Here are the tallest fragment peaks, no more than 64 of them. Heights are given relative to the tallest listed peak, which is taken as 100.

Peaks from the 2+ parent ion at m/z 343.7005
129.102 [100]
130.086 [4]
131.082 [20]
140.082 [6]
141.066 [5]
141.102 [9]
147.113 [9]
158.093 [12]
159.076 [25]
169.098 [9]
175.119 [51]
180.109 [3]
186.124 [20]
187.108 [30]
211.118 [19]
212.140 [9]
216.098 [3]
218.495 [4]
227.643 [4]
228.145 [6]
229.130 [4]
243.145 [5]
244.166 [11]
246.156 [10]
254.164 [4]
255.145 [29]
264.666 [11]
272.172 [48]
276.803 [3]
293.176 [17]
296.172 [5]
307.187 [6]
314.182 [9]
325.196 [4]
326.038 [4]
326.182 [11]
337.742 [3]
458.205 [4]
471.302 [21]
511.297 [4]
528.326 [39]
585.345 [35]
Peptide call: TGGKAPR
Certainty: 98%
Not ruled out: n/a
Mods: none | Theoretical neutral mass: 685.3871 Da | Precursor error: -1.0 ppm | Explained intensity: 62% | Order taken from the database: K4-A5
Identified fragments:
- 175.119: y1
- 272.172: y2
- 528.326: y5
- 585.345: y6
- 255.145: y2-NH3
- 159.076: b2
- 471.302: y4
- 186.124: int(GK)
- 131.082: a2
- 293.176: y6++
- 158.093: y1-NH3
- 264.666: y5++
- 326.182: b4-H2O
- 141.102: int(AP-CO)
- 314.182: int(GGKA)
- 169.098: int(AP)
- 243.145: int(GGK)
- 141.066: b2-H2O
- 325.196: y3-H2O
- 511.297: y5-NH3
- 227.643: y4-NH3++
- 216.098: b3

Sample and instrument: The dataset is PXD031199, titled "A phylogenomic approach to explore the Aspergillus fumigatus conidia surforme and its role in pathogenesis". Digestion: trypsin. The experiment used Q Exactive HF as its mass spectrometer.